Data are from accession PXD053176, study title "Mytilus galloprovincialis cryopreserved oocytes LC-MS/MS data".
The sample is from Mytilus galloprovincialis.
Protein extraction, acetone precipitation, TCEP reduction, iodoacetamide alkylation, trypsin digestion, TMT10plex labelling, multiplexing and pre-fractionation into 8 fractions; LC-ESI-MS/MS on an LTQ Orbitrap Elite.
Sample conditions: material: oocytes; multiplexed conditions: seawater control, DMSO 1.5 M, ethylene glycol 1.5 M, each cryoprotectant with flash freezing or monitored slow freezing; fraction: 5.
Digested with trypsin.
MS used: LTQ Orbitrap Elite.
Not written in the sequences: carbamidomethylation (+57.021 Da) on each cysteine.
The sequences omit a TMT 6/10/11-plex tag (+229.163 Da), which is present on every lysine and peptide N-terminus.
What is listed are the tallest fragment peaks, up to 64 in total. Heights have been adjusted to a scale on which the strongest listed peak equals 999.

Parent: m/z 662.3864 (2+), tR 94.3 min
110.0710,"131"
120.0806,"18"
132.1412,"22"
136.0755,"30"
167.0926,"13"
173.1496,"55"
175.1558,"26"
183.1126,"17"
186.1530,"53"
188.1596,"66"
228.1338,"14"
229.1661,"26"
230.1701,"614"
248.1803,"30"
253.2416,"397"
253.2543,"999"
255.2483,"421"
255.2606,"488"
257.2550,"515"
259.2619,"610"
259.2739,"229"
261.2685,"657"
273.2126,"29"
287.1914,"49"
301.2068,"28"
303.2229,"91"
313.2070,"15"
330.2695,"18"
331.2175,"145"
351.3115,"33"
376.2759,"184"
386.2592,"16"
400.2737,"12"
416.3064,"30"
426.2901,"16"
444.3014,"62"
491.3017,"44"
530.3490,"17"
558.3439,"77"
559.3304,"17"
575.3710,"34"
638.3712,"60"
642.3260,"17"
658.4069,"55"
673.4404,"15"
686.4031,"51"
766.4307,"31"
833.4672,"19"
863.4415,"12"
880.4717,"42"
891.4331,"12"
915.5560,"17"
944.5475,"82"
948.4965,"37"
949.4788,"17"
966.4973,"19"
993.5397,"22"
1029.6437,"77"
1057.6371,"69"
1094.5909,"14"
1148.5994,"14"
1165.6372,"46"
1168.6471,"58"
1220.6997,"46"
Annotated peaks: 376.2759 y1 +K | 491.3017 y2 +D | 638.3712 y3 +F | 766.4307 y4 +Q | 880.4717 y5 +N | 331.2175 b1 +T | 444.3014 b2 +L | 558.3439 b3 +N | 686.4031 b4 +Q | 833.4672 b5 +F | 948.4965 b6 +D | 863.4415 y5-NH3 | 426.2901 b2-H2O | 303.2229 a1 | 416.3064 a2 | 530.3490 a3 | 658.4069 a4 | 120.0806 immonium F | 230.1701 whole tag
Interpretation: TLNQFDK
Certainty: 90%
Modified residues: only the fixed ones
Calculated mass: 1322.7600 Da
Matched intensity: 22%
Bond coverage: 6 of 6
Protein: Tubulin chain gamma-1 (AM593_03367, A0A3L5TU60)
Species: Mytilus galloprovincialis